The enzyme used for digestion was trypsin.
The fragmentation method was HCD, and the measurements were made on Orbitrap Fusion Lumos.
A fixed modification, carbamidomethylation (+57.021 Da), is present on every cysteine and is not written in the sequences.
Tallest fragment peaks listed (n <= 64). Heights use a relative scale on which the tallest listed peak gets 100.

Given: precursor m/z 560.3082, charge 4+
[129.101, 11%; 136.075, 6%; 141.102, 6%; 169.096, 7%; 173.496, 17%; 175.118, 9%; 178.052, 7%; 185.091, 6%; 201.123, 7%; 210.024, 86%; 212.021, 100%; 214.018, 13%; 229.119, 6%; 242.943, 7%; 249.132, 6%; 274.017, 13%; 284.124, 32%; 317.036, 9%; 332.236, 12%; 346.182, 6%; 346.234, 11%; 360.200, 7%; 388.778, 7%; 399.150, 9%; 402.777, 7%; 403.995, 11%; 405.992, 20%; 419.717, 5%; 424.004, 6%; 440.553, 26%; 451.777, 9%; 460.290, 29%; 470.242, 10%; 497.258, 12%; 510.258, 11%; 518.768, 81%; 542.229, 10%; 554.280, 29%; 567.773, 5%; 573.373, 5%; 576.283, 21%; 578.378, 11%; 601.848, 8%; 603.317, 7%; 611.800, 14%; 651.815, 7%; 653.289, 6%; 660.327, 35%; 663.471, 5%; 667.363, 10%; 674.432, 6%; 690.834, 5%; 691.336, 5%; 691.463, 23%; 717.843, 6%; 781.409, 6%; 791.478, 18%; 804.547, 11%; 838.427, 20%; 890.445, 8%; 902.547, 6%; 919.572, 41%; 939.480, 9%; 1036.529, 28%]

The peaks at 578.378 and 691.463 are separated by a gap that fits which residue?
Measured gap 113.085 versus residue mass 113.084: a match to leucine or isoleucine (L/I).

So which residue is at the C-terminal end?
Arginine, i.e. R.

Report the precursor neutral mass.
Multiplying (m/z − 1.00728) by 4 gives a neutral mass of 2237.204 Da.

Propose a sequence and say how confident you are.
KPRPVILDPADPTGNLGHNAR
Chance of being right: 0.99

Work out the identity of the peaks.
141.102 (int. PA-CO) | 169.096 (int. PA) | 175.118 (y1) | 201.123 (int. LD-CO) | 229.119 (int. LD) | 249.132 (y4^2) | 284.124 (int. DPA) | 346.182 (y10^3) | 346.234 (b6^2) | 360.200 (y3) | 399.150 (int. DPAD) | 402.777 (b7^2) | 419.717 (y8^2) | 440.553 (y13^3) | 451.777 (b8-NH3^2) | 460.290 (b8^2) | 470.242 (y9^2) | 497.258 (y4) | 510.258 (y10-NH3^2) | 518.768 (y10^2) | 554.280 (y5) | 567.773 (y11-NH3^2) | 576.283 (y11^2) | 578.378 (b5) | 601.848 (b11^2) | 611.800 (y12^2) | 651.815 (y13-NH3^2) | 660.327 (y13^2) | 663.471 (a6) | 667.363 (y6) | 674.432 (b6-NH3) | 691.463 (b6) | 717.843 (y14^2) | 781.409 (y7) | 804.547 (b7) | 838.427 (y8) | 902.547 (b8-NH3) | 919.572 (b8) | 939.480 (y9) | 1036.529 (y10)

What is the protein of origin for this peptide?
2'-5'-oligoadenylate synthase 3 (Oas3, Q8VI93), residues 1084 to 1104.